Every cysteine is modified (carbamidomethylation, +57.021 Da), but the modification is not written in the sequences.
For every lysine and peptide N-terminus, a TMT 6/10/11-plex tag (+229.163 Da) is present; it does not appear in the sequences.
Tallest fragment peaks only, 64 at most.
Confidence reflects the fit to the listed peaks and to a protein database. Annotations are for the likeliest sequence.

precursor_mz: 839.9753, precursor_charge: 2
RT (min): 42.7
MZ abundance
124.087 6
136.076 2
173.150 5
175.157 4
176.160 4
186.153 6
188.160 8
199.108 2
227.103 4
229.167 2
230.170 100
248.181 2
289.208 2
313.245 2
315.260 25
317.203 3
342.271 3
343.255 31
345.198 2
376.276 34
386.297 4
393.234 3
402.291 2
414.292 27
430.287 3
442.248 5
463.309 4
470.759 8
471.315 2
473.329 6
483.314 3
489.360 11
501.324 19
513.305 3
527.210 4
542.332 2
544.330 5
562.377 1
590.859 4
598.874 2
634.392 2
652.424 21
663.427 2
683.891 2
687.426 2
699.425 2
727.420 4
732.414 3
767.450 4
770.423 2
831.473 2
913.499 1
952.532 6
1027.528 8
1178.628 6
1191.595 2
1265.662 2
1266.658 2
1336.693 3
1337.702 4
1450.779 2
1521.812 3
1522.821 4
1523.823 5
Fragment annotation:
| m/z | ion |
|---|---|
| 136.08 | imm(Y) |
| 199.11 | internal-PE-CO |
| 227.10 | internal-PE |
| 230.17 | whole tag |
| 315.26 | a1 |
| 343.26 | b1 |
| 376.28 | y1 |
| 386.30 | a2 |
| 414.29 | b2 |
| 473.33 | a3 |
| 483.31 | b3-H2O |
| 489.36 | y2 |
| 501.32 | b3 |
| 527.21 | internal-PEGQD |
| 652.42 | y3 |
| 699.43 | a5 |
| 727.42 | b5 |
| 767.45 | y4 |
| 952.53 | y6 |
| 1027.53 | b8 |
| 1178.63 | y8 |
| 1265.66 | y9 |
| 1266.66 | y9 isotope |
| 1336.69 | y10 |
| 1337.70 | y10 isotope |
Proposed peptides:
#1 IASPEGQDYLK 99%
Chemical formula: C70[13C]8H125N15[15N]2O23 | Error: +1.0 ppm | Share of listed intensity explained: 73% | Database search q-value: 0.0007 | Stretches of unproven order: P4-E5, G6-Q7

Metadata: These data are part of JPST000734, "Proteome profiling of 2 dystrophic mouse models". The biological material was derived from Mus musculus. Conditions of this sample: strain: C57BL/6 background; material: tibialis anterior muscle; health: mixed: healthy and Duchenne muscular dystrophy models; multiplexed genotypes: wild type, mdx, mdx52 (3 mice each); fraction: IEF fraction 41. enzyme=trypsin. Precursors were fragmented using HCD; instrument: Q Exactive.